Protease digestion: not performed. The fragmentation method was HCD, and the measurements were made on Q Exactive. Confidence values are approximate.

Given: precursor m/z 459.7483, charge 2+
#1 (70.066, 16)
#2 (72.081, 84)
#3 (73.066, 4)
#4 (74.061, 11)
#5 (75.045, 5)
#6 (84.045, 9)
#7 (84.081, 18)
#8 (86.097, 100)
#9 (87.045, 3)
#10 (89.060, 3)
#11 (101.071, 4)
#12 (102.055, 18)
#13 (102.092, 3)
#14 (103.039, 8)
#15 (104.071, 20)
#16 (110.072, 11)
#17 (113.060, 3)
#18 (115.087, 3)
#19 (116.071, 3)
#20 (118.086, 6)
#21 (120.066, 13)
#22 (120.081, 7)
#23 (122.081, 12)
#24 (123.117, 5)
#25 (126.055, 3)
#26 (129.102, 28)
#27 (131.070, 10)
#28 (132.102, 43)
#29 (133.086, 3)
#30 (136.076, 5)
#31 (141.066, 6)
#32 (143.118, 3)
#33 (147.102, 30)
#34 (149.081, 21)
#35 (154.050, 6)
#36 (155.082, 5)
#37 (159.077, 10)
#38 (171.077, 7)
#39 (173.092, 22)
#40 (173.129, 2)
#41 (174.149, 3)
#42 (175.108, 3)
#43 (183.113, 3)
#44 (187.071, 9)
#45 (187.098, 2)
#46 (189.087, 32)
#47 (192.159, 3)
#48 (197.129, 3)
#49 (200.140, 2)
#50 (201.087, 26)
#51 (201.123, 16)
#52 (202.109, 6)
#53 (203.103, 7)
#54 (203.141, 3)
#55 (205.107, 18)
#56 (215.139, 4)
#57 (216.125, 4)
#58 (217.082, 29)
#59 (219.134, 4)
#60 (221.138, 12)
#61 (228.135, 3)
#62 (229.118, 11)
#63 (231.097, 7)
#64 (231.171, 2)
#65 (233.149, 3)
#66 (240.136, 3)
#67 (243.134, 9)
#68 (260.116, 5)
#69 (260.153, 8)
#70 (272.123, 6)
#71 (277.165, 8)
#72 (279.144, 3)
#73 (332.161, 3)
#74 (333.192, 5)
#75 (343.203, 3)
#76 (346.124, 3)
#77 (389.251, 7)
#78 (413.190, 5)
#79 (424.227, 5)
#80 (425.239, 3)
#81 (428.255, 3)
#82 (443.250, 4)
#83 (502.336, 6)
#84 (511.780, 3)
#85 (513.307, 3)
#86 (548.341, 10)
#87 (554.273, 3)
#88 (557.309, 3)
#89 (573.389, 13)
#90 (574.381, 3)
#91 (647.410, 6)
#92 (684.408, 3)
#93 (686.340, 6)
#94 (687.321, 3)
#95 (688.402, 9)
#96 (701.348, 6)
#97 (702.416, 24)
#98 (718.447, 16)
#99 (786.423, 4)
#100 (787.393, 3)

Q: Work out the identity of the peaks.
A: y1 (132.10); y2 (233.15); y3 (389.25); y4 (502.34); y6 (702.42); b2 (217.08); b3 (346.12); b6 (686.34); b7 (787.39); y2-H2O (215.14); y6-H2O (684.41); a2 (189.09); Imm-T (74.06); Imm-E-H2O (84.05); Imm-L/I (86.10); Imm-E (102.06)

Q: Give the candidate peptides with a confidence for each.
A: SEEAIRTL
Certainty: 0.99

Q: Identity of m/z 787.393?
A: m/z 787.393 is assigned as b7, that is, the first 7 residues (SEEAIRT), charge 1+.

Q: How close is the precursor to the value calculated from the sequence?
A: The deviation from the calculated m/z of 459.7482 is +0.3 ppm.